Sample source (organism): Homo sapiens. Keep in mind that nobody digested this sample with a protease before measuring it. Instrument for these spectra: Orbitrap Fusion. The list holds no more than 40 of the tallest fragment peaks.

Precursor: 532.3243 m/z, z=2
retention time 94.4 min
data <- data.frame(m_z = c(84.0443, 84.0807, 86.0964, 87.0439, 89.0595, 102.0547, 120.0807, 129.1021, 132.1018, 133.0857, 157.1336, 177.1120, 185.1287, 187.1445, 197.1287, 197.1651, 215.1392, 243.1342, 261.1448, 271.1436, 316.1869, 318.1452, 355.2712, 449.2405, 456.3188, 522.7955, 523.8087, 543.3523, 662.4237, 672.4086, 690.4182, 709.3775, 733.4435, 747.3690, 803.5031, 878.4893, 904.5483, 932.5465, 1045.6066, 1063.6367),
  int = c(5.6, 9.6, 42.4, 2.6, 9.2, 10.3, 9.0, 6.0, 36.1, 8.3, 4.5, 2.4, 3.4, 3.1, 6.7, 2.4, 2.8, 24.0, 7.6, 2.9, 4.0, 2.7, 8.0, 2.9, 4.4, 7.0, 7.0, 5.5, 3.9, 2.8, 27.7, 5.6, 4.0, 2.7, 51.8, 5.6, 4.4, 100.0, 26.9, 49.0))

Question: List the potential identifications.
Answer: KLITSFLEL (confident)

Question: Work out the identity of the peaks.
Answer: b8 932.5465, b7 803.5031, prec 1063.6367, immonium L/I 86.0964, y1 132.1018, b6 690.4182, y2-H2O 243.1342, immonium E 102.0547, immonium K-NH3 84.0807, immonium F 120.0807, b3 355.2712, y2 261.1448, prec-NH3++ 523.8087, IT-H2O internal 197.1287, immonium E-H2O 84.0443, y6 709.3775, b5 543.3523, a8 904.5483, b4 456.3188, a6 662.4237, IT-CO internal 187.1445, ITSF internal 449.2405, b6-H2O 672.4086, IT internal 215.1392

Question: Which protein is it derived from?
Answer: Cytochrome b-245 chaperone 1 (CYBC1, Q9BQA9), residues 155 to 163.

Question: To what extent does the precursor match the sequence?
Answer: The error is +1.5 ppm, given a calculated m/z of 532.3235.